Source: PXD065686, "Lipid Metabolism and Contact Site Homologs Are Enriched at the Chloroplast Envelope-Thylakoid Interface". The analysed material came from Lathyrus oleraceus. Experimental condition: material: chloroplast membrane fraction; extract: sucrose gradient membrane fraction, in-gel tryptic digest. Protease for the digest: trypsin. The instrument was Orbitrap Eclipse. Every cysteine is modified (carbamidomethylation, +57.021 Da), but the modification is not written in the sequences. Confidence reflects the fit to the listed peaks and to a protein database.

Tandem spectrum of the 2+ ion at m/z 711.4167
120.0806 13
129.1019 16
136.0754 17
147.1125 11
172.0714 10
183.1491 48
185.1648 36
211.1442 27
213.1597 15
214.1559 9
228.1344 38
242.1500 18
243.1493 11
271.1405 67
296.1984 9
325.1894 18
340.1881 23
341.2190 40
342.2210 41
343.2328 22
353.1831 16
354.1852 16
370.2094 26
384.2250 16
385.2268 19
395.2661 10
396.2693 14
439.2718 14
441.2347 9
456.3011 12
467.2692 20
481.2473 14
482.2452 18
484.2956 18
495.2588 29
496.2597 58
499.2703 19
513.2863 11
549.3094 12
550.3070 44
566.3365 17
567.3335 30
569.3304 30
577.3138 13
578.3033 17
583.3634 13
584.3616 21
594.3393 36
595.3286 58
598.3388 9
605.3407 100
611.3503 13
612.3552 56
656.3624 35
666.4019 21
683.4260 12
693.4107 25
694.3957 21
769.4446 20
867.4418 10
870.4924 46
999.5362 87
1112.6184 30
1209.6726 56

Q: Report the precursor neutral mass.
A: In daltons, 1420.819, from (m/z − 1.00728) × 2.

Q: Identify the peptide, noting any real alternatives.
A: IVPLETLSPEPVK 0.99

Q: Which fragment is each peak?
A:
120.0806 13 n/a
129.1019 16 y1-H2O
136.0754 17 n/a
147.1125 11 y1
172.0714 10 n/a
183.1491 48 n/a
185.1648 36 a2
211.1442 27 n/a
213.1597 15 b2
214.1559 9 n/a
228.1344 38 n/a
242.1500 18 n/a
243.1493 11 n/a
271.1405 67 n/a
296.1984 9 n/a
325.1894 18 n/a
340.1881 23 int. PLE
341.2190 40 n/a
342.2210 41 n/a
343.2328 22 y3
353.1831 16 n/a
354.1852 16 n/a
370.2094 26 n/a
384.2250 16 n/a
385.2268 19 y7(2+)
395.2661 10 n/a
396.2693 14 n/a
439.2718 14 n/a
441.2347 9 int. PLET
456.3011 12 n/a
467.2692 20 n/a
481.2473 14 n/a
482.2452 18 n/a
484.2956 18 n/a
495.2588 29 n/a
496.2597 58 n/a
499.2703 19 n/a
513.2863 11 n/a
549.3094 12 n/a
550.3070 44 n/a
566.3365 17 n/a
567.3335 30 n/a
569.3304 30 y5
577.3138 13 n/a
578.3033 17 n/a
583.3634 13 n/a
584.3616 21 n/a
594.3393 36 n/a
595.3286 58 n/a
598.3388 9 n/a
605.3407 100 y11(2+)
611.3503 13 n/a
612.3552 56 n/a
656.3624 35 y6
666.4019 21 n/a
683.4260 12 n/a
693.4107 25 n/a
694.3957 21 n/a
769.4446 20 y7
867.4418 10 n/a
870.4924 46 y8
999.5362 87 y9
1112.6184 30 y10
1209.6726 56 y11

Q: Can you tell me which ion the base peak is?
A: The identity of the m/z 605.3407 peak is y11(2+): the last 11 residues (PLETLSPEPVK), charge 2+.